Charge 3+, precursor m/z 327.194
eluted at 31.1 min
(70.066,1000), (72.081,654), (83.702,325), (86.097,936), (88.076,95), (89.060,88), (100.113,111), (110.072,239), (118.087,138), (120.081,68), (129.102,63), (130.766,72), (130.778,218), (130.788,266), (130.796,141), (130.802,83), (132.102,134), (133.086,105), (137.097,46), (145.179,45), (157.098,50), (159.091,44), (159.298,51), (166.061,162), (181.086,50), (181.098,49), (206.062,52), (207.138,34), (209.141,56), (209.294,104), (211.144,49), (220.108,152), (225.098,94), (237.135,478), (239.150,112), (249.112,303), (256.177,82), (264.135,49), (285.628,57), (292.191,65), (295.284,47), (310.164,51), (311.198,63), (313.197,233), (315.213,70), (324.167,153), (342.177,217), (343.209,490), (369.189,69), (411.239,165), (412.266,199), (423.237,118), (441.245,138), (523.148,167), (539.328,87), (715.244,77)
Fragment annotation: 118.087 -> y1 | 342.177 -> y3 | 441.245 -> y4 | 256.177 -> b2 | 343.209 -> b3 | 539.328 -> b5 | 324.167 -> y3-H2O | 239.150 -> b2-NH3 | 423.237 -> b4-NH3 | 315.213 -> a3 | 70.066 -> immonium P | 72.081 -> immonium V | 110.072 -> immonium H
Suggested sequence: VRSPVVHSV
Certainty: very strong
Modifications: none | Calculated monoisotopic mass: 978.5611 Da | Explained intensity: 38% | Cleavages seen: 5 of 8 | Protein's organism: Homo sapiens

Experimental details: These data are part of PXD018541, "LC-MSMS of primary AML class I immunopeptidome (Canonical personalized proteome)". Species: Homo sapiens. Sample conditions: material: leukemic blasts; clinical group: acute myeloid leukemia; extract: MHC class I peptides. Protease: none. The spectra were recorded on Q Exactive HF.